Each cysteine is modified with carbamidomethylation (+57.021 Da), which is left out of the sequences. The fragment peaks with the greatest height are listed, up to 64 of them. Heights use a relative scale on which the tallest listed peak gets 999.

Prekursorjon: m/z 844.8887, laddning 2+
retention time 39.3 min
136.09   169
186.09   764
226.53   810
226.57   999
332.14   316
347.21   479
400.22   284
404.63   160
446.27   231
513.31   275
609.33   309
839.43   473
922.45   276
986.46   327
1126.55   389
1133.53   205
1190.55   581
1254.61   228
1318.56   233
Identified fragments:
ion	m/z
b2	186.09
y10	1190.55
y3	347.21
y7	839.43
y10-CH4SO	1126.55
y8	986.46
y5	609.33
y4	446.27
y11-CH4SO	1254.61
y9	1133.53
Interpretation: NAANQGFM(ox)TEYVATR (high)
PTMs: oxidation on M8
Elemental formula: C71H109N21O25S
Precursor error: +0.3 ppm
Measured neutral mass: 1687.763 Da
Order not shown by the fragments: N1-A2, A3-Q5, T9-E10, A13-R15

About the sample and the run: Material from Fomitopsis pinicola was analysed. The sample was digested using trypsin. Measurements were performed with Orbitrap Exploris 480 as the instrument.